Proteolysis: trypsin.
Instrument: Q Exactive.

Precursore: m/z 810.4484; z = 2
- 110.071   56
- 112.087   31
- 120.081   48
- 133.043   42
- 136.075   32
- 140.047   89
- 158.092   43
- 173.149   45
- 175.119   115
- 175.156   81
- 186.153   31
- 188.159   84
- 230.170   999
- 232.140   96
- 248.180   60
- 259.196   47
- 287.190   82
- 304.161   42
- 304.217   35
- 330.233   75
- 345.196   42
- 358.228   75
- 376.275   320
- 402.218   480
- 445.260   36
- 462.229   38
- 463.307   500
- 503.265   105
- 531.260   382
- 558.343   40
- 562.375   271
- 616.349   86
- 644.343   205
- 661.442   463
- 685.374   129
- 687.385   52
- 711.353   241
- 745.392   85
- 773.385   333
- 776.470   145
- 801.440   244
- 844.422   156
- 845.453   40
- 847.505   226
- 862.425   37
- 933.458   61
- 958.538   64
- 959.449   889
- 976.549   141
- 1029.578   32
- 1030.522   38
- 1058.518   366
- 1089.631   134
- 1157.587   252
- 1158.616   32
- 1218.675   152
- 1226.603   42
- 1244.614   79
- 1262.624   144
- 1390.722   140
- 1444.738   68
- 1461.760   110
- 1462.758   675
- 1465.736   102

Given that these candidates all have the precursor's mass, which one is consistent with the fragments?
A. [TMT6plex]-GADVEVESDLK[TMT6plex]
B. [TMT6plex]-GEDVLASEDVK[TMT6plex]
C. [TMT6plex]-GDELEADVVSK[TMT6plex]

The answer is C. Matched b and y ion counts: 4 for A, 6 for B and 19 for C.

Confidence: high, 99%
Peak identities:
- 230.17: intact tag
- 259.20: a1
- 287.19: b1
- 376.28: y1
- 402.22: b2
- 463.31: y2
- 503.27: a3
- 531.26: b3
- 562.38: y3
- 616.35: a4
- 644.34: b4
- 661.44: y4
- 745.39: a5
- 773.39: b5
- 776.47: y5
- 801.44: parent-H2O^2
- 844.42: b6
- 847.51: y6
- 958.54: y7-H2O
- 959.45: b7
- 976.55: y7
- 1030.52: a8
- 1058.52: b8
- 1089.63: y8
- 1157.59: b9
- 1218.68: y9
- 1226.60: b10-H2O
- 1244.61: b10